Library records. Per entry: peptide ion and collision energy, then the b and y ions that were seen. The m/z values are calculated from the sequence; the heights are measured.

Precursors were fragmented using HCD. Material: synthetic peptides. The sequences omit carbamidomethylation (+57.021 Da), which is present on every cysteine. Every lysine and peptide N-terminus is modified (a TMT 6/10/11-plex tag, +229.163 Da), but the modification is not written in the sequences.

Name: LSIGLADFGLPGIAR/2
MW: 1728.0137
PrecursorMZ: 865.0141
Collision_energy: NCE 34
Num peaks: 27
175.1190 270 y1
246.1561 50 y2
343.2543 579 b1
359.2401 10 y3
416.2616 20 y4
430.2863 500 b2
513.3143 320 y5
543.3704 280 b3
600.3918 230 b4
626.3984 30 y6
683.4199 90 y7
713.4759 200 b5
784.5130 120 b6
830.4883 999 y8
899.5400 609 b7
945.5153 90 y9
1016.5524 130 y10
1046.6084 50 b8
1103.6299 160 b9
1129.6365 60 y11
1186.6578 280 y12
1216.7139 210 b10
1299.7419 100 y13
1370.7881 20 b12
1386.7739 240 y14
1483.8722 10 b13
1554.9093 30 b14

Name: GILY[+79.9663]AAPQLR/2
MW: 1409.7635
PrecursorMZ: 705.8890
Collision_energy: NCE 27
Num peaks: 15
175.1190 959 y1
287.1917 460 b1
288.2030 500 y2
400.2757 749 b2
416.2616 70 y3
513.3143 819 y4
562.7968 50 y9(2+)
584.3515 190 y5
655.3886 160 y6
756.3895 240 b4
827.4266 230 b5
898.4637 999 b6
1011.5023 320 y8
1124.5864 210 y9
1236.6591 200 b9

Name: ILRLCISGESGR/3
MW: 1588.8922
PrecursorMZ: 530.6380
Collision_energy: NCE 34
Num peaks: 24
175.1190 400 y1
232.1404 50 y2
296.6379 40 y6(2+)
306.7234 250 b3(2+)
319.1725 639 y3
343.2543 160 b1
363.2654 40 b4(2+)
433.1953 20 y8(2+)
443.2807 140 b5(2+)
448.2150 60 y4
456.3383 90 b2
489.7373 20 y9(2+)
499.8228 100 b6(2+)
505.2365 370 y5
543.3387 160 b7(2+)
567.7878 30 y10(2+)
571.8495 210 b8(2+)
592.2686 999 y6
624.3299 190 y11(2+)
636.3708 999 b9(2+)
679.8868 360 b10(2+)
705.3526 280 y7
865.3832 110 y8
978.4673 90 y9

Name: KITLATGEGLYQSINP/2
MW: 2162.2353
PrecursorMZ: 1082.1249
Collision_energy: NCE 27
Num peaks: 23
230.1135 80 y2
343.1976 10 y3
430.2296 20 y4
558.2882 30 y5
587.4281 30 b1
636.9000 30 b8(2+)
665.4108 50 b9(2+)
700.5121 20 b2
721.9528 250 b10(2+)
801.5599 20 b3
803.4844 290 b11(2+)
867.5137 529 b12(2+)
911.0297 619 b13(2+)
914.6439 50 b4
967.5718 350 b14(2+)
985.6810 60 b5
1024.5933 999 b15(2+)
1086.7288 50 b6
1272.7927 60 b8
1329.8142 30 b9
1442.8983 90 b10
1605.9617 60 b11
1734.0201 30 b12

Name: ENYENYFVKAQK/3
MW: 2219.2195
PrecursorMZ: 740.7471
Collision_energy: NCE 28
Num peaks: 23
359.2128 642 b1
376.2757 642 y1
466.8183 785 y4(2+)
473.2557 357 b2
504.3343 428 y2
516.3525 571 y5(2+)
575.3714 928 y3
589.8867 571 y6(2+)
636.3190 214 b3
671.4184 143 y7(2+)
728.4398 785 y8(2+)
765.3616 571 b4
792.9611 285 y9(2+)
823.4349 999 b9(2+)
858.9535 357 b10(2+)
874.4928 428 y10(2+)
879.4046 357 b5
922.9828 571 b11(2+)
931.5143 785 y11(2+)
932.6293 357 y4
1042.4679 357 b6
1189.5364 143 b7
1288.6047 214 b8

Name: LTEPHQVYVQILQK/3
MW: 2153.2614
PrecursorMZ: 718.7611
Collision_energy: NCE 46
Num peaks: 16
343.2543 200 b1
376.2757 270 y1
404.2318 370 b5(2+)
444.3019 220 b2
468.2610 490 b6(2+)
504.3343 210 y2
517.7952 100 b7(2+)
573.3445 999 b3
599.3269 20 b8(2+)
617.4184 210 y3
670.3973 410 b4
730.5024 70 y4
807.4562 220 b5
858.5610 30 y5
935.5148 30 b6
957.6295 10 y6

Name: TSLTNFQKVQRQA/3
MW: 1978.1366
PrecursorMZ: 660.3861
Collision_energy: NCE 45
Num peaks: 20
218.1135 82 y2
331.2179 766 b1
374.2146 301 y3
502.2732 370 y4
543.8327 68 y7(2+)
601.3416 301 y5
617.3669 110 y8(2+)
632.3817 712 b4
674.3884 55 y9(2+)
689.9084 219 b8(2+)
739.4426 55 b9(2+)
746.4246 999 b5
803.4719 110 b10(2+)
824.9703 55 y12(2+)
893.4930 274 b6
958.5995 110 y6
1021.5516 205 b7
1086.6581 68 y7
1233.7266 96 y8
1347.7694 123 y9

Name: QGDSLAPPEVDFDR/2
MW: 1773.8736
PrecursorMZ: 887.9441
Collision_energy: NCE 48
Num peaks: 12
175.1190 999 y1
290.1459 80 y2
358.2288 230 b1
415.2502 70 b2
437.2143 340 y3
530.2772 599 b3
552.2413 30 y4
617.3092 330 b4
651.3097 40 y5
730.3933 120 b5
877.4050 10 y7
974.4578 20 y8

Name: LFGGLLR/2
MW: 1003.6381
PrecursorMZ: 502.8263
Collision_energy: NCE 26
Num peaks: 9
175.1190 799 y1
288.2030 999 y2
343.2543 220 b1
490.3227 80 b2
515.3300 80 y5
604.3656 150 b4
662.3984 430 y6
717.4497 789 b5
830.5338 669 b6

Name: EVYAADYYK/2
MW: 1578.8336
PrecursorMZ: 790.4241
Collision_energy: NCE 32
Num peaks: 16
359.2128 839 b1
376.2757 470 y1
458.2812 659 b2
539.3391 300 y2
621.3445 509 b3
692.3817 420 b4
702.4024 999 y3
763.4188 260 b5
817.4293 310 y4
878.4457 999 b6
888.4664 370 y5
959.5035 400 y6
1041.5090 240 b7
1122.5669 500 y7
1204.5724 150 b8
1221.6353 300 y8